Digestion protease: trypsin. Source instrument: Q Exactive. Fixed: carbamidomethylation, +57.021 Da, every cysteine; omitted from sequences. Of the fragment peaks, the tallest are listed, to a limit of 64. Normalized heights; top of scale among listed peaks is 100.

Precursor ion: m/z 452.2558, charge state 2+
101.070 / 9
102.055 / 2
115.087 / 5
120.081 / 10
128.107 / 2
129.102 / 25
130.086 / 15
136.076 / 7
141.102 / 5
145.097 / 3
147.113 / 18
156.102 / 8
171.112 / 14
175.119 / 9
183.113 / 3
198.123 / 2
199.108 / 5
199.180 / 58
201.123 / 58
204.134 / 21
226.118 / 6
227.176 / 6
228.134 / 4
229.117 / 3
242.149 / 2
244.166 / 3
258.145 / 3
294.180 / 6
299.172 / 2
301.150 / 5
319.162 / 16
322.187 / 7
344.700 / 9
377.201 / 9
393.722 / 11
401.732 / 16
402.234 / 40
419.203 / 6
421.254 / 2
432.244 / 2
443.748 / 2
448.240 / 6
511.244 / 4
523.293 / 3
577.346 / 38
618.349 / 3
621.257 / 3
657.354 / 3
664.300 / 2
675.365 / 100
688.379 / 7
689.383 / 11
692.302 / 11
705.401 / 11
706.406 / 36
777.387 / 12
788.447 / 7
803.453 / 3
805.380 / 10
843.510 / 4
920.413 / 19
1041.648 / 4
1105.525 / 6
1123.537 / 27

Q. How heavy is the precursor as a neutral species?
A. 902.497 Da [(m/z − 1.00728) × 2].

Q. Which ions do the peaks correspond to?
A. 101.07 = immonium Q, 120.08 = immonium F, 171.11 = a2, 175.12 = y1, 199.11 = b2, 299.17 = a3, 322.19 = y2, 401.73 = y7++, 421.25 = y3, 577.35 = y5, 688.38 = y6-NH3, 705.40 = y6

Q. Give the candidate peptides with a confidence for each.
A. TPQGVVFR
Estimated confidence: almost certain

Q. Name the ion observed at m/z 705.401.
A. The peak at m/z 705.401 is assigned to y6, which represents the last 6 residues (QGVVFR), charge 1+.

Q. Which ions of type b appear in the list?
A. b2.